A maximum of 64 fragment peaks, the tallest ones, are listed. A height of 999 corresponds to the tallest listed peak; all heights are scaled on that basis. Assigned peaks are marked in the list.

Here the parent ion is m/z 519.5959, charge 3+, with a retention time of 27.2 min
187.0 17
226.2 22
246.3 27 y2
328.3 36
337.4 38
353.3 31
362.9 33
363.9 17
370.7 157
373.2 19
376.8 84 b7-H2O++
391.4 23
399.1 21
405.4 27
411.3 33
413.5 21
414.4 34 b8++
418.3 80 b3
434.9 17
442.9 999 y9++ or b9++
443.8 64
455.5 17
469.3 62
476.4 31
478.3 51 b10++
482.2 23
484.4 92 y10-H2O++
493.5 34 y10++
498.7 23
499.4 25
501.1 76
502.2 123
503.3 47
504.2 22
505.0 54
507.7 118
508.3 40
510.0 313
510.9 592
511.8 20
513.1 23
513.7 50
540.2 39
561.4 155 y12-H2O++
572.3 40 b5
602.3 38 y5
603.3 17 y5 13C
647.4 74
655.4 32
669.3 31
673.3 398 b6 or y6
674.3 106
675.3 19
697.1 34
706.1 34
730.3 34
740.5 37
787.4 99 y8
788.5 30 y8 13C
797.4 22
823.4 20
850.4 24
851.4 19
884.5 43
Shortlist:
* C(pam)KDPGTPGGAVQEVK: 70%
* other: 30%

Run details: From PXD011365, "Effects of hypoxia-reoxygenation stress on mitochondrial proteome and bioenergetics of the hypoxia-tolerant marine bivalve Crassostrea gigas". Sample: Magallana gigas. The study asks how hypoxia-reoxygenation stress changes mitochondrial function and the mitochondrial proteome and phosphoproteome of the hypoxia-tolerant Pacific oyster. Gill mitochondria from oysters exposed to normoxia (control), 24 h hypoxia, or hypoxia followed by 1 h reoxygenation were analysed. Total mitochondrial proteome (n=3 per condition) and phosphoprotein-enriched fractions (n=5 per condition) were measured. Experimental condition: material: gill mitochondria; extract: phosphoprotein-enriched mitochondrial proteins. Protease for the digest: trypsin. Method used for fragmentation: CID. Fragment masses are of low resolution, good to about 0.5 m/z.